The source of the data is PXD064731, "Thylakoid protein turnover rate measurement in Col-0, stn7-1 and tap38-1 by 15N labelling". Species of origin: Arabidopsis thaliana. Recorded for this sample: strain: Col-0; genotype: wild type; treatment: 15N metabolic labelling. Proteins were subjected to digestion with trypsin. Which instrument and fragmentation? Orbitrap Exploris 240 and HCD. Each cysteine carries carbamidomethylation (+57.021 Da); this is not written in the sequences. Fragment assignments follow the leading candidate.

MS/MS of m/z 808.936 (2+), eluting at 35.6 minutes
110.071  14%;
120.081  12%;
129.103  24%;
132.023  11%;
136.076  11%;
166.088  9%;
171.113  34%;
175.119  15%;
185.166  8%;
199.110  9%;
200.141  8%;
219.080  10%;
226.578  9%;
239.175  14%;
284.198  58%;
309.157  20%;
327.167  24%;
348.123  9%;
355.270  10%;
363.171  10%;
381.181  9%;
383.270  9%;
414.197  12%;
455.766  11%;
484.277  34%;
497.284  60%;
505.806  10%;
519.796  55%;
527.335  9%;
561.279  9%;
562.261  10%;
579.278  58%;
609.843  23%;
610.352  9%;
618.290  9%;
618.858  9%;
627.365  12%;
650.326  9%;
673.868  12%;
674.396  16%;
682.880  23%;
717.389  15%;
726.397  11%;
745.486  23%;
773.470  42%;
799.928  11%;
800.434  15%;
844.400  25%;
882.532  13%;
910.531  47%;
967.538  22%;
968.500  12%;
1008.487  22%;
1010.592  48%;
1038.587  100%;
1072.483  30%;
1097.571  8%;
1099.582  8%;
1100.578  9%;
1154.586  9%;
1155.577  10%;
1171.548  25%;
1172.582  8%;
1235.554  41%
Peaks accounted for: imm(H) = 110.071; imm(F) = 120.081; y1 = 166.088; internal PT-CO = 171.113; internal PT = 199.110; internal PTQ-H2O = 309.157; internal PTQ = 327.167; y3-H2O = 363.171; y3 = 381.181; y8-NH3 2+ = 414.197; b8 2+ = 455.766; b9 2+ = 484.277; b10 2+ = 519.796; b5 = 527.335; y5-H2O = 561.279; y5-NH3 = 562.261; y5 = 579.278; b12-H2O 2+ = 609.843; b12 2+ = 618.858; y6 = 650.326; b13-H2O 2+ = 673.868; b6 = 674.396; b13 2+ = 682.880; b14-H2O 2+ = 717.389; b14 2+ = 726.397; b7 = 773.470; prec-H2O 2+ = 799.928; prec-NH3 2+ = 800.434; y8 = 844.400; a8 = 882.532; b8 = 910.531; b9 = 967.538; a10 = 1010.592; b10 = 1038.587; y11-NH3 = 1172.582
Match: RGTIVFVHGAPTQSF
Reliability: almost certain, 99%
PTMs: none | Formula: C74H113N21O20 | Monoisotopic mass: 1615.8471 Da | Share of listed intensity explained: 62% | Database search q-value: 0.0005 | Observed mass: 1615.857 Da | Order not shown by the fragments: R1-V5, P11-T12